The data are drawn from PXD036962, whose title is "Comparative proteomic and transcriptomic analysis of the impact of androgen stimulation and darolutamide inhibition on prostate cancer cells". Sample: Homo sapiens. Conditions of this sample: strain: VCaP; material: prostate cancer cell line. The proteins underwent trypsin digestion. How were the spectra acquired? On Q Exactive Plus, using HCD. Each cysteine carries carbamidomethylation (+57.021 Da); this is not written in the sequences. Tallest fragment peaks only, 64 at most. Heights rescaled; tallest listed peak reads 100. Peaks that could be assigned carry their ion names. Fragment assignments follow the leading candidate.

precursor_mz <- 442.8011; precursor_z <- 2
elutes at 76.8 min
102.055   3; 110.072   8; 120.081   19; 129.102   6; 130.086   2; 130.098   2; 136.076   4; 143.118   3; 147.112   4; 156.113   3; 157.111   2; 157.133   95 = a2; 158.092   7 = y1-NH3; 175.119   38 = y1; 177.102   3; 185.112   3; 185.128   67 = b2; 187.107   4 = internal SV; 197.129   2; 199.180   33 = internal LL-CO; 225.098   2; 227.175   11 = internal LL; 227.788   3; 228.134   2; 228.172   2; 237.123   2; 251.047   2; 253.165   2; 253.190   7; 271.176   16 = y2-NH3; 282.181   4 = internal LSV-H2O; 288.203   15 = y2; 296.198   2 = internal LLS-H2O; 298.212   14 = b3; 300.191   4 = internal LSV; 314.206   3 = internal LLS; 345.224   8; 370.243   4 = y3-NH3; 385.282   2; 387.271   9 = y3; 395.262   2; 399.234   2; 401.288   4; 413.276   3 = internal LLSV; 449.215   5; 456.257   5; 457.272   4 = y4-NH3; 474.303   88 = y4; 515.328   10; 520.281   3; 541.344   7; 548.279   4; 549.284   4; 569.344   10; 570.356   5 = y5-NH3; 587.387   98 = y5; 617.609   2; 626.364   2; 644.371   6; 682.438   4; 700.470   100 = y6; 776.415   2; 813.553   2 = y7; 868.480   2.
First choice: ALLLSVLR
Conf.: 99%
Chemical formula: C41H77N11O10 | Precursor error: +2.4 ppm | Explained intensity: 78% | Protein: Transmembrane protein 35B (TMEM35B, Q8NCS4) | Location: 2-9 | Neutral mass: 883.588 Da | Order taken from the database: none